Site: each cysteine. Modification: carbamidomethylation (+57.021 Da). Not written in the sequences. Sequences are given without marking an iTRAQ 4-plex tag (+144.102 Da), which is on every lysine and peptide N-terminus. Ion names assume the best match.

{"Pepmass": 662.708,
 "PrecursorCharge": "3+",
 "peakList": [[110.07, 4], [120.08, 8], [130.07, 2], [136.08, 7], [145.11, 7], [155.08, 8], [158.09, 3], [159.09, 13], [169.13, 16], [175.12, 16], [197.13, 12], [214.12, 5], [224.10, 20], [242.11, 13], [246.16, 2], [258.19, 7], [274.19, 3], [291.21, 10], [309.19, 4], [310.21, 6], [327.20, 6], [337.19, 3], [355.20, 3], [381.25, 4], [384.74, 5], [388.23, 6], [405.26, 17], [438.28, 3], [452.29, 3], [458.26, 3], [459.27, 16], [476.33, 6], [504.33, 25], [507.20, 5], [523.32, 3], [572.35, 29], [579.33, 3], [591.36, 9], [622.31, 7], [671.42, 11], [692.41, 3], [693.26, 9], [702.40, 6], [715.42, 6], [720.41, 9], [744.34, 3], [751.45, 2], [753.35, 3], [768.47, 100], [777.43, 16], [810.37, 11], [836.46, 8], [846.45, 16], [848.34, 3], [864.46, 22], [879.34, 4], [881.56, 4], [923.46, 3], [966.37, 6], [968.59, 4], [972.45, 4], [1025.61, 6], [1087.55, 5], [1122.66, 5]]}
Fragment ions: y1 (175.12), y2 (246.16), y4 (388.23), y5 (459.27), y6 (572.35), y7 (671.42), y8 (768.47), y8 2+ (384.74), y9 (881.56), y10 (968.59), y11 (1025.61), y12 (1122.66), b1 (258.19), b2 (405.26), b3 (504.33), b4 (591.36), b5 (720.41), b6 (777.43), b7 (864.46), y1-NH3 (158.09), y8-NH3 (751.45), b5-H2O (702.40), b7-H2O (846.45), b10-H2O (1087.55), a3 (476.33), a5 (692.41), a7 (836.46), int PG (155.08), int PV-CO (169.13), int PV (197.13), int AAA (214.12), int GSP-H2O (224.10), int GSP (242.11), int LPV (310.21), int LAAA (327.20), int PGSL (355.20), int PVLA (381.25), int PVLAA (452.29), int PVLAAA (523.32), immonium F (120.08), tag ion (145.11)
Likeliest peptide: LFVSEGSPGSLPVLAAAAR 99%
Mods: only the fixed ones
Elemental formula: C87[13C]3H148N23[15N]O26
Intensity explained: 80%
Backbone bonds with an ion: 17 of 18
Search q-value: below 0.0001
Source protein: Methionine--tRNA ligase, cytoplasmic (Mars1, Q68FL6)
Taxon: Mus musculus
Precursor neutral mass: 1985.102 Da
Order taken from the database: none

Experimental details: The specimen is from Mus musculus. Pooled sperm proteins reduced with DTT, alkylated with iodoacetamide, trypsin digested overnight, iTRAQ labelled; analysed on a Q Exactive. Sample details: material: sperm; itraq mix: Cmtm4 knockout and wild type. Proteins were subjected to digestion with trypsin. Note that the instrument was Q Exactive.